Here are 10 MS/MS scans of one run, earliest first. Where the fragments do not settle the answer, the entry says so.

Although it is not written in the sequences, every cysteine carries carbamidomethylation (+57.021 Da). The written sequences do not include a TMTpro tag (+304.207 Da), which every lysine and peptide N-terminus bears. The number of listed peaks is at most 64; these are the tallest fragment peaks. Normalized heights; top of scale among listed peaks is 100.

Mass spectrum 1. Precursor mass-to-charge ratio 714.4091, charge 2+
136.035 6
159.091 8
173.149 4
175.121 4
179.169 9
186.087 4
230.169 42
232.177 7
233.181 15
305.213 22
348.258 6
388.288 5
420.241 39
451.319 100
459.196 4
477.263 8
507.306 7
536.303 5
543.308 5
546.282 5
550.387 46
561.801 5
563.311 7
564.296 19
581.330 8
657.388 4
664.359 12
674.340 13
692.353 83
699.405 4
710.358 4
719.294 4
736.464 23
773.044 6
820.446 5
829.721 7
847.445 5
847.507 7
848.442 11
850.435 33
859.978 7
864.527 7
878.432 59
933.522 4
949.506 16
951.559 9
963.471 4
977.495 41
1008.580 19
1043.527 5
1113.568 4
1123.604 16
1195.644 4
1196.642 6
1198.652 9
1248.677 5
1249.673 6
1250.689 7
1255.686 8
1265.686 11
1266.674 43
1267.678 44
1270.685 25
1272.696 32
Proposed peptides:
* N[Deamidated]GSQWVK, 0.99
Precursor error: -2.0 ppm
Species: Homo sapiens
Fragment assignments:
y1	451.319
y2	550.387
y3	736.464
y4	864.527
y5	951.559
y6	1008.580
b1	420.241
b2	477.263
b3	564.296
b4	692.353
b5	878.432
b6	977.495
y4-NH3	847.507
b3-H2O	546.282
b4-H2O	674.340
a3	536.303
a4	664.359
a5	850.435
a6	949.506
int(GSQW)	459.196
imm(W)	159.091
tag ion	305.213

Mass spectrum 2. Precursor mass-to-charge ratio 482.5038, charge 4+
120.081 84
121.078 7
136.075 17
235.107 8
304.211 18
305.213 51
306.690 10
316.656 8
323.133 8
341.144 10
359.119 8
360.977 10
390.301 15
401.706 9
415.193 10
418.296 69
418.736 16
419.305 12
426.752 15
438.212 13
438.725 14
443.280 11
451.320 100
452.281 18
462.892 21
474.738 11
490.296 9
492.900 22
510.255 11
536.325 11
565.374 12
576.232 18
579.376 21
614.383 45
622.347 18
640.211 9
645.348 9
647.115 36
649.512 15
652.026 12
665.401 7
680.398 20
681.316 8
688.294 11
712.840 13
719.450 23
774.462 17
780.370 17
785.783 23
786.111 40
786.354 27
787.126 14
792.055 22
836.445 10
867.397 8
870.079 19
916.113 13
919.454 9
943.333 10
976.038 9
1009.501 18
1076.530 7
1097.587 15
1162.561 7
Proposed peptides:
* LFDDCTQQYK with an M+1 precursor, 0.98
Species: Homo sapiens
Fragment assignments:
y1	451.320
y2	614.383
y8^2+	681.316
b1	418.296
b2	565.374
b3	680.398
a1	390.301
imm(F)	120.081
imm(Y)	136.075
tag ion	305.213

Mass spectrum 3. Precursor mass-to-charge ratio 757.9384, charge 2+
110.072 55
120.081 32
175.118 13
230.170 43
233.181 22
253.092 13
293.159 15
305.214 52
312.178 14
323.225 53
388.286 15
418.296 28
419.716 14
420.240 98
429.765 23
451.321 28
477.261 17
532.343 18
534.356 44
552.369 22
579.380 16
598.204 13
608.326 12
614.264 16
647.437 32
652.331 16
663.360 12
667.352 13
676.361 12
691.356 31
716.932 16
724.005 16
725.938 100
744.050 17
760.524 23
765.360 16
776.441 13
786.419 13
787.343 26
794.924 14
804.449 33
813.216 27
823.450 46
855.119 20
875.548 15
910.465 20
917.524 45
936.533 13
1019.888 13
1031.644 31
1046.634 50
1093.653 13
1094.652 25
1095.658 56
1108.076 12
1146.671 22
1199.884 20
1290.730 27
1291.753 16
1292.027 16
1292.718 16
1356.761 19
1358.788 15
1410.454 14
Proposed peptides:
* N[Deamidated]GVDLLM[Oxidation]K, 0.99
Precursor error: -3.2 ppm
Fragment assignments:
y1	451.321
b1	420.240
b2	477.261
b4	691.356
b5	804.449
b6	917.524
y2-CH4SO	534.356
y3-CH4SO	647.437
y4-CH4SO	760.524
y5-CH4SO	875.548
y7-CH4SO	1031.644
a4	663.360
a5	776.441
precursor-CH4SO^2+	725.938
tag ion	305.214

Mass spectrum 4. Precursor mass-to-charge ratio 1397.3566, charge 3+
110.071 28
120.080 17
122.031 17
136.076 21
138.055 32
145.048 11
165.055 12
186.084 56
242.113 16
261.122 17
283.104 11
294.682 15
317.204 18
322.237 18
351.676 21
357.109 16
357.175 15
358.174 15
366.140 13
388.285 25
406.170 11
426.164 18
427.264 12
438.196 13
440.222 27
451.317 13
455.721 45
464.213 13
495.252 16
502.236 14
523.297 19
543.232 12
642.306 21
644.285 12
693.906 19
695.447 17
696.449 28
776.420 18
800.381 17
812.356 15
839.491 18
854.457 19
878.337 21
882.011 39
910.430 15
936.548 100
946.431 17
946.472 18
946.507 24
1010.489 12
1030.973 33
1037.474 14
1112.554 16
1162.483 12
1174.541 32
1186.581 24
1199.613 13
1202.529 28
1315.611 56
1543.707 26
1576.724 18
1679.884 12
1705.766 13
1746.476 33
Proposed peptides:
* DGSCSVEYIPYEAGTYSLNVTYGGHQVPGSPFK with an M+2 precursor, 0.90
Species: Homo sapiens
Fragment assignments:
y1	451.317
y3	695.447
y5	839.491
y6	936.548
y15^2+	946.507
b6	910.430
b8	1202.529
b9	1315.611
a8	1174.541
int(PGS)	242.113
imm(H)	110.071
imm(F)	120.080
imm(Y)	136.076
y3 iso1	696.449

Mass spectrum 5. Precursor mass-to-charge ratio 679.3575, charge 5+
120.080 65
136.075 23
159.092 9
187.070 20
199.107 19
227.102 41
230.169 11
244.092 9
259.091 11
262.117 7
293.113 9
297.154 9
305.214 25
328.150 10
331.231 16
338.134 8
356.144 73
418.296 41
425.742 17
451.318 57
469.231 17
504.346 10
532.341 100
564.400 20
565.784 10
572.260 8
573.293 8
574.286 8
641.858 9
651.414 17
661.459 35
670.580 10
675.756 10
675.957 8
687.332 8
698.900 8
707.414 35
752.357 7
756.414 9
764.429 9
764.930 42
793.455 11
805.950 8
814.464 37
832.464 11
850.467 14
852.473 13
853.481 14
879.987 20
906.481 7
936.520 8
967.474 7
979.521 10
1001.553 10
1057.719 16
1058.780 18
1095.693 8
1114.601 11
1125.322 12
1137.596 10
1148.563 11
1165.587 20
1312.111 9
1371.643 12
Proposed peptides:
* LNFNGEGEPEELMVDNWRPAQPLK with an M+1 precursor, 0.99
Species: Homo sapiens
Fragment assignments:
y1	451.318
y2	564.400
y3	661.459
y3^2+	331.231
y9^2+	707.414
y10^2+	764.930
y11^2+	814.464
y12^2+	879.987
y13^2+	936.520
b1	418.296
b2	532.341
b4	793.455
b5	850.467
b6	979.521
b8	1165.587
y9-NH3^2+	698.900
y10-NH3^2+	756.414
y11-NH3^2+	805.950
b5-H2O	832.464
b8-NH3	1148.563
a2	504.346
a3	651.414
precursor-NH3^5+	675.756
int(GE)	187.070
int(EP-CO)	199.107
int(EP)	227.102
int(GEG)	244.092
int(EE)	259.091
int(NF)	262.117
int(PAQ)	297.154
int(EPE-H2O)	338.134
int(EPE)	356.144
int(PEEL)	469.231
int(DNWR)	572.260
imm(F)	120.080
imm(W)	159.092
tag ion	305.214
precursor-NH3^5+ iso1	675.957

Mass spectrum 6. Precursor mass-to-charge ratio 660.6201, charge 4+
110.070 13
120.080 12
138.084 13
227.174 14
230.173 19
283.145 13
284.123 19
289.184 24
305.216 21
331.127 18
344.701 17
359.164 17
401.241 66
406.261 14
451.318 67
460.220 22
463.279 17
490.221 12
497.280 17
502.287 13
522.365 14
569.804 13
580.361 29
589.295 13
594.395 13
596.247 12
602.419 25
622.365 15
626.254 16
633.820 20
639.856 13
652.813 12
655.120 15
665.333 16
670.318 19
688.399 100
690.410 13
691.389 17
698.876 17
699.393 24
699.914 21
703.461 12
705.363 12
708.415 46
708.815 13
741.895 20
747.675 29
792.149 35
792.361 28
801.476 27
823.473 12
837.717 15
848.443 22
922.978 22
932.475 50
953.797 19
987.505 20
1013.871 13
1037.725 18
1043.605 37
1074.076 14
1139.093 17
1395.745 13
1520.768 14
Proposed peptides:
* TGPQLLELSPGEGFSIQEK with an M+1 precursor, 0.99
Species: Homo sapiens
Fragment assignments:
y1	451.318
y2	580.361
y3	708.415
y10	1395.745
y11^2+	741.895
b1	406.261
b2	463.279
b4	688.399
b5	801.476
b7	1043.605
y3-H2O	690.410
y3-NH3	691.389
int(PGE)	284.123
imm(F)	120.080
tag ion	305.216

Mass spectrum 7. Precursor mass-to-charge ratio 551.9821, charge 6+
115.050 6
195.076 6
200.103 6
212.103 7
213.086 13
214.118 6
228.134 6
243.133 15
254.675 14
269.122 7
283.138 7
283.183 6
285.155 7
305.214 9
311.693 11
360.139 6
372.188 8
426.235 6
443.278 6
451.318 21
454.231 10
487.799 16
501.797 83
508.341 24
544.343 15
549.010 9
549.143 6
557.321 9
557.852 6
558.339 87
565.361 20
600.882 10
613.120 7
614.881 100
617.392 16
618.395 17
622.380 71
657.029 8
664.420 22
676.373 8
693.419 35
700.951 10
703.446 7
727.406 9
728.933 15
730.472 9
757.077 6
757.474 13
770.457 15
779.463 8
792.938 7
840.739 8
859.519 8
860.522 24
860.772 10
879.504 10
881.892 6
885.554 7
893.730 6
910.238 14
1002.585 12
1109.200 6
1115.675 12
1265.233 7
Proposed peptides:
* RAELVEIIVETEAQTGVSGINVAGGGK with an M+1 precursor, 0.90
Species: Homo sapiens
Fragment assignments:
y1	451.318
y2	508.341
y2^2+	254.675
y3	565.361
y3^2+	283.183
y4	622.380
y4^2+	311.693
y5	693.419
b6	1002.585
b6^2+	501.797
b7	1115.675
b7^2+	558.339
b8^2+	614.881
b9^2+	664.420
b10^2+	728.933
b11^2+	779.463
b13^2+	879.504
b11-H2O^2+	770.457
int(GG)	115.050
int(AQ)	200.103
int(NV)	214.118
int(IN)	228.134
int(EL)	243.133
int(GIN)	285.155
int(ETE)	360.139
int(SGIN)	372.188
tag ion	305.214

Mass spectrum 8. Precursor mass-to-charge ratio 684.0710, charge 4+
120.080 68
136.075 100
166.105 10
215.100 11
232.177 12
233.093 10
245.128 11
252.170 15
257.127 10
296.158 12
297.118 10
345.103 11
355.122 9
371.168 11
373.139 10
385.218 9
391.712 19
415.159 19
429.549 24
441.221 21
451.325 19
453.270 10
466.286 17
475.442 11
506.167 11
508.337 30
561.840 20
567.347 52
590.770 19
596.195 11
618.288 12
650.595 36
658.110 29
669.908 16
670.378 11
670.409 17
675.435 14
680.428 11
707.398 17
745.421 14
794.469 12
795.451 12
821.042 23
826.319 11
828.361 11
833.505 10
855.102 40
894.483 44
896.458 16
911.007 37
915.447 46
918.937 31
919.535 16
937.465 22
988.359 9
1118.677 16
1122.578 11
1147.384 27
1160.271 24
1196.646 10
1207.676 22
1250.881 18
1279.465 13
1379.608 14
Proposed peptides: unassigned

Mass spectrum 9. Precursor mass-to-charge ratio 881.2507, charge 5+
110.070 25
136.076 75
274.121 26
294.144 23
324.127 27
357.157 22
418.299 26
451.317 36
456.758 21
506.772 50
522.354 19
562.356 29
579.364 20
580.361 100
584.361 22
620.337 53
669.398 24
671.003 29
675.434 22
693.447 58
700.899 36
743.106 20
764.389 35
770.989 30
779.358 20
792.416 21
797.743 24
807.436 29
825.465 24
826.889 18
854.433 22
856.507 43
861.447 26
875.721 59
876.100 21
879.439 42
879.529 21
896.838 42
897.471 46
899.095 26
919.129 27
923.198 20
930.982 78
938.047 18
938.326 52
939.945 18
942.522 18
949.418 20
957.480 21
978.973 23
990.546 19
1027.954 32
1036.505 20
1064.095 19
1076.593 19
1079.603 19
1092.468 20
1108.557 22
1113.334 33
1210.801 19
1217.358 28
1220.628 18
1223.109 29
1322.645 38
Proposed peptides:
* LITGCYNILANHADPNSGLDESILEECLQYLEK with an M+1 precursor, 0.60
Fragment assignments:
y1	451.317
y2	580.361
y3	693.447
y4	856.507
b1	418.299
b14^2+	930.982
b18^2+	1108.557
y2-H2O	562.356
y3-H2O	675.434
y7-H2O^2+	620.337
int(HAD)	324.127
imm(H)	110.070
imm(Y)	136.076

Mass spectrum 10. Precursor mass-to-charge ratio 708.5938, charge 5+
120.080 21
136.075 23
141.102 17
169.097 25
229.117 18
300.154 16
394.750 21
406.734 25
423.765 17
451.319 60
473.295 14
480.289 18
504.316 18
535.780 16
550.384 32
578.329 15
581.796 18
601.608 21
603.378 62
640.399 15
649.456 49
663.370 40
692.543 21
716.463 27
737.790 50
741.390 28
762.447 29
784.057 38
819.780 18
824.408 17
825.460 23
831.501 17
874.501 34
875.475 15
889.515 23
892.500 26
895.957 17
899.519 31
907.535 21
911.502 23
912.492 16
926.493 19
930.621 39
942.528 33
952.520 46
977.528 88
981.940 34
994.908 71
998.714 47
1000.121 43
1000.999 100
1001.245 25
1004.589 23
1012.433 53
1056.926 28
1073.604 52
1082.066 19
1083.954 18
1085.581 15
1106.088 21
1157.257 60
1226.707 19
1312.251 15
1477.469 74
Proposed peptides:
* AQVIDLQAEGYWEELLDTTQPAIVVK with an M+1 precursor, 0.90
Species: Homo sapiens
Fragment assignments:
y1	451.319
y2	550.384
y3	649.456
y6	930.621
b2	504.316
b3	603.378
b4	716.463
b5	831.501
imm(Y)	136.075

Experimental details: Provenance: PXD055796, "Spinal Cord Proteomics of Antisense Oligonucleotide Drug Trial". In terms of species, the sample is from Homo sapiens. Sample details: run type: fraction series; material: spinal cord tissue; extract: high-pH reversed-phase peptide fraction; fraction: 86. The protein sample was treated with trypsin for digestion. The instrument in this experiment was Orbitrap Astral; ions were fragmented by HCD.